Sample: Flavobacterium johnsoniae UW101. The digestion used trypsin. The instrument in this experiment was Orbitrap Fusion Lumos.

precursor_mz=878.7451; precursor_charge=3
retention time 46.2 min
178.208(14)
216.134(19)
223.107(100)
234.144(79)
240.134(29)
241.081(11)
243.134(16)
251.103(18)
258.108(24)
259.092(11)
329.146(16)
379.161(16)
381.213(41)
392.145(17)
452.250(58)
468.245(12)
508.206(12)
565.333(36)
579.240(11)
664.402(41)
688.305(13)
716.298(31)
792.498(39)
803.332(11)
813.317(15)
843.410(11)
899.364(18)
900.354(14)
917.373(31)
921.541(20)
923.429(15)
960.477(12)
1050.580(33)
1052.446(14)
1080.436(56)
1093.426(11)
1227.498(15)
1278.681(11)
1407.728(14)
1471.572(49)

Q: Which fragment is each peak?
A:
m/z 216.13: y2-H2O+
m/z 223.11: a2+
m/z 234.14: y2+
m/z 241.08: int EE-H2O
m/z 243.13: int LE
m/z 251.10: b2+
m/z 258.11: int QE
m/z 259.09: int EE
m/z 329.15: int QEA
m/z 379.16: b3+
m/z 381.21: y3+
m/z 392.15: int FED
m/z 452.25: y4+
m/z 508.21: b4+
m/z 565.33: y5+
m/z 579.24: b5+
m/z 664.40: y6+
m/z 688.31: a6+
m/z 716.30: b6+
m/z 792.50: y7+
m/z 803.33: b7+
m/z 899.36: b8-H2O+
m/z 900.35: b8-NH3+
m/z 917.37: b8+
m/z 921.54: y8+
m/z 1050.58: y9+
m/z 1052.45: a9+
m/z 1080.44: b9+
m/z 1227.50: b10+
m/z 1278.68: y11+
m/z 1407.73: y12+
m/z 1471.57: b12+

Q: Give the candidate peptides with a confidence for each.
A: SYQEAHSNYFEDLEEKVIAFSK, probability 0.99